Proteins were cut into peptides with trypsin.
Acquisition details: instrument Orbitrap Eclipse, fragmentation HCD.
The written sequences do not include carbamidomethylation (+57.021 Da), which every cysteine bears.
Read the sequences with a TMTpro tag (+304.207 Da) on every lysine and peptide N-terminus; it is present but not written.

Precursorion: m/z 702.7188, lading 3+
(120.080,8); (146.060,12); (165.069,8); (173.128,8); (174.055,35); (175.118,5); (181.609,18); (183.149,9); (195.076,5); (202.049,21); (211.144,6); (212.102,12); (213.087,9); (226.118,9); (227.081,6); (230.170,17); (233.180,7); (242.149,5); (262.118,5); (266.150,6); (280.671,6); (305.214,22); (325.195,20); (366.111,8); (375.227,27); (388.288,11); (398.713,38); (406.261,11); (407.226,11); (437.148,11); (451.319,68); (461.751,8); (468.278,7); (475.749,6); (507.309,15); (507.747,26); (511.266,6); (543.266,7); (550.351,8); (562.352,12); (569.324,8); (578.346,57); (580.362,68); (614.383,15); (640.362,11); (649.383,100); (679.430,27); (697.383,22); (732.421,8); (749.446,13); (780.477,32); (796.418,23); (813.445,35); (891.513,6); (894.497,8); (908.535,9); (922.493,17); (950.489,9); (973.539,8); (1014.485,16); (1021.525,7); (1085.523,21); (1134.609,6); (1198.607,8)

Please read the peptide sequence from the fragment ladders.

With m/z 702.7188 and charge 3+, the precursor has a neutral mass of 2105.135 Da.

Beginning at water plus a proton (19.018), read the y ions from the C-terminus:
y1 451.319: +432.301 = K(+304.21)
y2 580.362: +129.043 = E
y3 679.430: +99.068 = V
y4 780.477: +101.047 = T
y5 908.535: +128.058 = Q
From the last y ion to the whole peptide (MH+): 1197.61 = residues left unassigned

b series read N-terminus first; origin at a proton (1.007):
b1 406.261: +405.254 = T with the terminal +304.21
b2 507.309: +101.048 = T
b3 578.346: +71.037 = A
b4 649.383: +71.037 = A
b5 796.418: +147.035 = M(+15.99)
b ion 1014.485: +218.067 = a gap that may be A + M(+15.99), or M + S (this step gives no order)
b ion 1085.523: +71.038 = A
b ion 1198.607: +113.084 = L/I

These steps get as far as TTAAM(ox)[gap 218.067]ALQTVEK, leaving the gaps open. L is written for L/I.

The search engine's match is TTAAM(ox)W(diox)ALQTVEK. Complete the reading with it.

218.067: W(diox), 218.069 by calculation
Calculated mass 2105.132 Da; observed 2105.135 Da.

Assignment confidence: fairly confident, 90%
Matched peaks: y_1 (451.319); y_2 (580.362); y_3 (679.430); y_4 (780.477); y_5 (908.535); b_1 (406.261); b_2 (507.309); b_3 (578.346); b_4 (649.383); b_5 (796.418); b_6 (1014.485); b_7 (1085.523); b_8 (1198.607); y_2-H2O (562.352); y_5-NH3 (891.513); b_5-CH4SO (732.421); b_6-CH4SO (950.489); b_7-CH4SO (1021.525); b_8-CH4SO (1134.609); a_3 (550.351); int(LQ) (242.149); int(M(ox)W(diox)) (366.111); int(AM(ox)W(diox)) (437.148); whole tag (305.214)